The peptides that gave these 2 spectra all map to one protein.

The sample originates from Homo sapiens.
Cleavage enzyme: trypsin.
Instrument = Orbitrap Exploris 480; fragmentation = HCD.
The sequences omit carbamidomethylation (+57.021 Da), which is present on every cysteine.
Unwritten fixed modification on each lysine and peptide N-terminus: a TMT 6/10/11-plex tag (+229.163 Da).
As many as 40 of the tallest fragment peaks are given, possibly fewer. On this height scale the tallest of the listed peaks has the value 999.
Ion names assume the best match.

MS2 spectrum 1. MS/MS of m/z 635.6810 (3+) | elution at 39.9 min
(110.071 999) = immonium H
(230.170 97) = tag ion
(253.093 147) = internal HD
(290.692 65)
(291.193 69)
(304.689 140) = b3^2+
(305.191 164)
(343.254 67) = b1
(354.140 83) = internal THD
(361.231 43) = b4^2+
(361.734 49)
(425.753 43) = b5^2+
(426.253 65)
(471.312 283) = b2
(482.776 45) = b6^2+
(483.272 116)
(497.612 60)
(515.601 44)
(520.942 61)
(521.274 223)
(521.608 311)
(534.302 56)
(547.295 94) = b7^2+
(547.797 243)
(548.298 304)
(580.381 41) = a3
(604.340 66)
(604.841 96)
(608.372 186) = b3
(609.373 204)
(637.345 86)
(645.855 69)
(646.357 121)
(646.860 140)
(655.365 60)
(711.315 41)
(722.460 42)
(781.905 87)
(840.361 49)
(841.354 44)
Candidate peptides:
1. LQHLENELTHDIIT: 99%

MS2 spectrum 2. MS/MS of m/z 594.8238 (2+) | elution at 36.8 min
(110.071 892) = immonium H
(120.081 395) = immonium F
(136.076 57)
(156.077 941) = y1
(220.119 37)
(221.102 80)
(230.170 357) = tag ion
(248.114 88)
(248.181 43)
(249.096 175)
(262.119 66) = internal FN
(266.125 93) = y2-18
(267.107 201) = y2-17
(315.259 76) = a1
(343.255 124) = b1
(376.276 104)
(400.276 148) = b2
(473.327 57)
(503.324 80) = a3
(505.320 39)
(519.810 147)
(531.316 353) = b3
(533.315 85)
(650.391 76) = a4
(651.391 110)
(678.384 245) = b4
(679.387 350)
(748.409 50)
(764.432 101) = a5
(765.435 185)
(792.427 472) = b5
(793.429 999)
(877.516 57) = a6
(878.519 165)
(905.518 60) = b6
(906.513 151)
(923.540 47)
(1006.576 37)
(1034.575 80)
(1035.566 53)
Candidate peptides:
1. LGMFNIQH: 99%

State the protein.
Alpha-1-antitrypsin (SERPINA1, P01009).

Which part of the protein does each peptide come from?
LGMFNIQH (248-255), LQHLENELTHDIIT (284-297).

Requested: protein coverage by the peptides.
Sequence coverage: 22/418 residues, 5%.